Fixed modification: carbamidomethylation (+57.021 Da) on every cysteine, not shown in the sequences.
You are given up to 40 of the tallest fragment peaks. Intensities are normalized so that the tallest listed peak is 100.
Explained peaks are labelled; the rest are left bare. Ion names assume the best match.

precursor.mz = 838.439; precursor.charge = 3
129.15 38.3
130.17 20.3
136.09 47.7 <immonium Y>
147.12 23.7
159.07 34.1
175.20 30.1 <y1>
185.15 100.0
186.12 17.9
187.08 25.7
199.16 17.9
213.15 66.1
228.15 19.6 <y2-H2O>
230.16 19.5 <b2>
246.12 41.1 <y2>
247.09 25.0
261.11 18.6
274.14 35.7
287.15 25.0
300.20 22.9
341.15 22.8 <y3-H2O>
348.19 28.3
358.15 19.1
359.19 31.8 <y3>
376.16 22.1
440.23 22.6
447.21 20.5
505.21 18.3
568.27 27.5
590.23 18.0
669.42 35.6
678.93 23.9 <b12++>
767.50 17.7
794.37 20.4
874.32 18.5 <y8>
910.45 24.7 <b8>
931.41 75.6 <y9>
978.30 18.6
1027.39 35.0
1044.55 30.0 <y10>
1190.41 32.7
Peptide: KTTLHDTIPDYALIGTNNADIAR
Estimated confidence: highly likely
Not ruled out: none
Formula: C109H177N31O37; Monoisotopic mass: 2512.2922 Da; Intensity explained: 32%; Protein: Putative virion structural protein 21 (SPN3US_0203, G5DEU6); Observed mass: 2512.295 Da; Order taken from the database: K1-T2, T3-I8, P9-A12, T16-D20

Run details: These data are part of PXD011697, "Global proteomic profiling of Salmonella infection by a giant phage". The sample under study is from Salmonella phage SPN3US. Experimental condition: material: cells; medium: M9CA medium with glucose. Peptides were generated by digestion with trypsin. The mass spectrometer used for acquisition was Orbitrap Fusion Lumos. Fragment masses are of low resolution, good to about 0.5 m/z.